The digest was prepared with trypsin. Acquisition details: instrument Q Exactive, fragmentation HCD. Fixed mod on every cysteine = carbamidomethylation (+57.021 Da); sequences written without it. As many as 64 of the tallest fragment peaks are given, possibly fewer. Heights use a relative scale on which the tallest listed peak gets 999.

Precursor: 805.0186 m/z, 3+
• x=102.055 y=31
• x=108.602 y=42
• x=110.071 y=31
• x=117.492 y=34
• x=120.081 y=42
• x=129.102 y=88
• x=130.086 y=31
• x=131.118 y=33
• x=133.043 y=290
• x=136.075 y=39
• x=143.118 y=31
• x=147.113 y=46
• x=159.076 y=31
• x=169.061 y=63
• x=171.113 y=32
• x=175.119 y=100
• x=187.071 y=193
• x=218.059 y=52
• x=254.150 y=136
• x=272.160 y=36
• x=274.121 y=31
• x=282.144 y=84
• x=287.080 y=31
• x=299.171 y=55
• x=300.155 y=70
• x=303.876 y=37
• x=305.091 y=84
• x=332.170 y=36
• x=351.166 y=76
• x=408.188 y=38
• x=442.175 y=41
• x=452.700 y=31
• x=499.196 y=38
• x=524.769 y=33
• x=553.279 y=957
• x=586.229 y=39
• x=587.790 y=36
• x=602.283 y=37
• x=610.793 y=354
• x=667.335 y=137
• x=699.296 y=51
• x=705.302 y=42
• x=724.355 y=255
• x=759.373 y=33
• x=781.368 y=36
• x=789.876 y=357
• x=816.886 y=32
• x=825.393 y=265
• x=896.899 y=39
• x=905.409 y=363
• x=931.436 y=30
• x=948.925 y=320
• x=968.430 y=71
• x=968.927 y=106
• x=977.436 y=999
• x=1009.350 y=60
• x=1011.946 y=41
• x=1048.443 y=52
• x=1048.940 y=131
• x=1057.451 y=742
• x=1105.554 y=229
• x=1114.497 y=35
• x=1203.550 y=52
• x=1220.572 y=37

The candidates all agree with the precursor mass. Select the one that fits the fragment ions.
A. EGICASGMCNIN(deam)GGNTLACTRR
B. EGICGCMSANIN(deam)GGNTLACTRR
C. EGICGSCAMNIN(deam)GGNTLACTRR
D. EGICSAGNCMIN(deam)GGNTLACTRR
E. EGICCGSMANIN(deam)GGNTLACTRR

C, i.e. EGICGSCAMNIN(deam)GGNTLACTRR.

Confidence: 0.99
Identified fragments: 977.436 y18 2+, 553.279 y10 2+, 1057.451 y19 2+, 905.409 y16 2+, 789.876 y14 2+, 610.793 y11 2+, 948.925 y17 2+, 133.043 Imm-C(cam), 825.393 y15 2+, 724.355 y13 2+, 1105.554 y10, 187.071 b2, 667.335 y12 2+, 1048.940 y19-NH3 2+, 968.927 y18-NH3 2+, 175.119 y1, 282.144 b3-H2O, 305.091 int CGS, 968.430 y18-H2O 2+, 300.155 b3, 169.061 b2-H2O, 1203.550 y11-NH3, 1048.443 y19-H2O 2+, 218.059 int CG, 705.302 y19 3+, 442.175 b4-H2O, 586.229 b6-H2O, 896.899 y16-NH3 2+, 499.196 b5-H2O, 602.283 y11-NH3 2+, 1220.572 y11, 272.160 a3, 332.170 y5 2+, 781.368 y14-NH3 2+, 524.769 y9 2+, 816.886 y15-NH3 2+, 171.113 int GI, 159.076 a2, 287.080 int CGS-H2O, 274.121 int IC, 102.055 a1, 143.118 int GI-CO